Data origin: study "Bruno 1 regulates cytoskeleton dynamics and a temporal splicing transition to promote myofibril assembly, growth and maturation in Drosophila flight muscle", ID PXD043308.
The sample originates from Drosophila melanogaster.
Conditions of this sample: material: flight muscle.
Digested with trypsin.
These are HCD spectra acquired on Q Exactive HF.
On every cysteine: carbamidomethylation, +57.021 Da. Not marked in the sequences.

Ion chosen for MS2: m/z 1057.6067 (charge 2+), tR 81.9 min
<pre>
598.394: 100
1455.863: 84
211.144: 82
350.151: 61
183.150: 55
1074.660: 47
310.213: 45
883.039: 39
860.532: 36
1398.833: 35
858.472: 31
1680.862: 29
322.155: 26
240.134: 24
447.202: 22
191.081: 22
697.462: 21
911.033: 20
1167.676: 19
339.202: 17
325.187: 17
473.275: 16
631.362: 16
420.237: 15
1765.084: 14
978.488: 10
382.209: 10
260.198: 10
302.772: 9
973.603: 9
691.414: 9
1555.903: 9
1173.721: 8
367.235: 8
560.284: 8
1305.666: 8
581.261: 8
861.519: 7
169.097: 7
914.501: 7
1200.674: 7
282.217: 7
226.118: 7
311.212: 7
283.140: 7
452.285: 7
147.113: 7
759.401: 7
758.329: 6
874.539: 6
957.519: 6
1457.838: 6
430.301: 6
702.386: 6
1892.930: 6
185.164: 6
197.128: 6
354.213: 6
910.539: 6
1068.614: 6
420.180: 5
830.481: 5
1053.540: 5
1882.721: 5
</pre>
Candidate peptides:
1. YWPLVGPQVTLYVPAAVLK | near certain
Modified residues: none; Formula: C105H160N22O24; Calculated monoisotopic mass: 2113.1976 Da; Protein: Beta-galactosidase (Ect3, Q9VGE7); Order not fixed by the main ion series: Y1-W2, P7-Q8, P14-A15, A16-V17
Peaks accounted for:
147.113,y1
260.198,y2
430.301,y4
598.394,y6
697.462,y7
860.532,y8
973.603,y9
1074.660,y10
1173.721,y11
1398.833,y13
1455.863,y14
1765.084,y17
883.039,y17^2
350.151,b2
447.202,b3
560.284,b4
691.414,y13-17^2
322.155,a2
169.097,PA internal
183.150,PL-28 internal
197.128,VP internal
211.144,PL internal
226.118,PQ internal
240.134,PAA internal
283.140,GPQ internal
310.213,PLV internal
325.187,PQV internal
339.202,VPAA internal
367.235,PLVG internal
382.209,VGPQ internal
452.285,PAAVL internal
473.275,LYVP internal
702.386,PQVTLY internal